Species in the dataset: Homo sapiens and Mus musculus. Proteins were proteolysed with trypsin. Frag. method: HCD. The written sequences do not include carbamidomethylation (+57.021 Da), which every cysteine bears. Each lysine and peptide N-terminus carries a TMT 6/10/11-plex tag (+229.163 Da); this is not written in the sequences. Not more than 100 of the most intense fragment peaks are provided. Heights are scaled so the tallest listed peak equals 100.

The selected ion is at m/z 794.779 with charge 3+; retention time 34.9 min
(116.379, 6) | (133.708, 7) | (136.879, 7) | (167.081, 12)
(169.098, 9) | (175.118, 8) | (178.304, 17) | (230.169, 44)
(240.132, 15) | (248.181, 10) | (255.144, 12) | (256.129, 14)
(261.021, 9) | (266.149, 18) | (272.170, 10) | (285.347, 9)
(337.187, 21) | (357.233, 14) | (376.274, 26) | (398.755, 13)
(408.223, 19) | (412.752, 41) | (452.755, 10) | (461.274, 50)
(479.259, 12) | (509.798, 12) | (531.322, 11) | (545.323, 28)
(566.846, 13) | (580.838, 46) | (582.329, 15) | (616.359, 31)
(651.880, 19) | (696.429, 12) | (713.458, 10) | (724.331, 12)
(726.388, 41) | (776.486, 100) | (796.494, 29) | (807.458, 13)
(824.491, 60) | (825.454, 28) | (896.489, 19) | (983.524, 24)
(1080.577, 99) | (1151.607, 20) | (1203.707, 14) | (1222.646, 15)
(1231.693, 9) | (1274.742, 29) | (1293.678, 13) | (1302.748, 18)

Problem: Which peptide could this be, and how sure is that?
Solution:
- RAPAAQPPAAAAPSAVGSPAAAPR [very strong]

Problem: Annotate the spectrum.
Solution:
m/z 175.12: y1
m/z 272.17: y2
m/z 582.33: y6
m/z 726.39: y8
m/z 825.45: y9
m/z 896.49: y10
m/z 983.52: y11
m/z 1080.58: y12
m/z 1151.61: y13
m/z 1222.65: y14
m/z 1293.68: y15
m/z 696.43: b5
m/z 824.49: b6
m/z 412.75: b6(2+)
m/z 461.27: b7(2+)
m/z 509.80: b8(2+)
m/z 545.32: b9(2+)
m/z 580.84: b10(2+)
m/z 1231.69: b11
m/z 616.36: b11(2+)
m/z 1302.75: b12
m/z 651.88: b12(2+)
m/z 255.14: y2-NH3
m/z 807.46: b6-NH3
m/z 452.76: b7-NH3(2+)
m/z 796.49: a6
m/z 1203.71: a11
m/z 1274.74: a12
m/z 169.10: int AP
m/z 240.13: int APA
m/z 256.13: int APS
m/z 266.15: int PPA
m/z 337.19: int PPAA
m/z 408.22: int PPAAA
m/z 479.26: int PPAAAA
m/z 230.17: cleaved tag